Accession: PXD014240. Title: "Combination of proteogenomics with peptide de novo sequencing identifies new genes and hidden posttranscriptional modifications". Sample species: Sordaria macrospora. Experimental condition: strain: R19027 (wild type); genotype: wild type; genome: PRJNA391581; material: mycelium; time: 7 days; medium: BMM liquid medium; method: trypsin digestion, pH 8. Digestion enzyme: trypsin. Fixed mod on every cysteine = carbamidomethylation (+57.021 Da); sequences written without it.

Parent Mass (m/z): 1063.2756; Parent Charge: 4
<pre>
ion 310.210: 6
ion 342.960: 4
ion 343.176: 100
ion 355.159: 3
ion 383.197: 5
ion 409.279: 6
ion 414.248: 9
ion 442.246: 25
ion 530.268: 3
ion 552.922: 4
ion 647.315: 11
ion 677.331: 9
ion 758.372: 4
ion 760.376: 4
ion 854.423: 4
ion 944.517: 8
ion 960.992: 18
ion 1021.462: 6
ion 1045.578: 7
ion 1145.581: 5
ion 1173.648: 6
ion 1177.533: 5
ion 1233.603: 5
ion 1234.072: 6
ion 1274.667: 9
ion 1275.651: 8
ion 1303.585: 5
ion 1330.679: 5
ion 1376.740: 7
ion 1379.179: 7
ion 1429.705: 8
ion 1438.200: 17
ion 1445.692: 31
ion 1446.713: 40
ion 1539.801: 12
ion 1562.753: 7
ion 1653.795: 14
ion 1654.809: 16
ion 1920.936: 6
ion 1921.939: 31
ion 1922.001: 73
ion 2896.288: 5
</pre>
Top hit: GVWVPSPTFFTTSSPSTFSSTQPAVDYTTQTSHTLFLAR (confidence 0.60)
Neutral mass: 4249.073 Da
Peaks accounted for: b3 at 343.18, a4 at 414.25, b4 at 442.25, int PSPTFF at 677.33, y8 at 944.52, y17²⁺ at 960.99, y9 at 1045.58, y10 at 1173.65, y11 at 1274.67, y14 at 1653.80, y14 iso1 at 1654.81